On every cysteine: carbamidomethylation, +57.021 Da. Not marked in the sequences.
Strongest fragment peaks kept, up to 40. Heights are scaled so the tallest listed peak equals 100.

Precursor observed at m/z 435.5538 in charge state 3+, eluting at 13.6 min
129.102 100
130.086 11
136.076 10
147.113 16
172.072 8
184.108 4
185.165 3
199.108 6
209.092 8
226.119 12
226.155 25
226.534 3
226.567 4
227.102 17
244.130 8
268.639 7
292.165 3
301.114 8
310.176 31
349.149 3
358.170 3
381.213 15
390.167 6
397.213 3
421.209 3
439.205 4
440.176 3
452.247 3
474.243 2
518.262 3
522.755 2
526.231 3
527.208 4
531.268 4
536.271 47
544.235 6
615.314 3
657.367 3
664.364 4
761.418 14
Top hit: DKNGEPKPEYK
Confidence: high, 99%
Modifications: none
Chemical formula: C57H89N15O20
Mass error: -1.0 ppm
Intensity explained: 91%
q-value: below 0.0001
Species: Fervidobacterium pennivorans
Neutral mass: 1303.640 Da
Termini: one end was not made by the enzyme
Identified fragments:
129.102 100 y1-H2O
130.086 11 y1-NH3
136.076 10 imm(Y)
147.113 16 y1
172.072 8 internal-NG
184.108 4 unassigned
185.165 3 unassigned
199.108 6 unassigned
209.092 8 unassigned
226.119 12 b2-H2O
226.155 25 internal-PK
226.534 3 unassigned
226.567 4 unassigned
227.102 17 b2-NH3
244.130 8 b2
268.639 7 y4(2+)
292.165 3 y2-H2O
301.114 8 internal-NGE
310.176 31 y2
349.149 3 unassigned
358.170 3 b3
381.213 15 y6(2+)
390.167 6 internal-PEY
397.213 3 y10(3+)
421.209 3 y3-H2O
439.205 4 unassigned
440.176 3 unassigned
452.247 3 internal-EPKP
474.243 2 y8(2+)
518.262 3 y4-H2O
522.755 2 y9-NH3(2+)
526.231 3 b5-H2O
527.208 4 b5-NH3
531.268 4 y9(2+)
536.271 47 y4
544.235 6 b5
615.314 3 internal-PKPEY
657.367 3 unassigned
664.364 4 y5
761.418 14 y6

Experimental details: The origin of the sample is Fervidobacterium pennivorans DSM 9078. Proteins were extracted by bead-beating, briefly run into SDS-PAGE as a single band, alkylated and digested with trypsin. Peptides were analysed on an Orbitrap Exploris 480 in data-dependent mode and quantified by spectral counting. Sample details: strain: DSM 9078; genome: CP003260. Protein digestion was performed with trypsin. The peptides were measured on Orbitrap Exploris 480.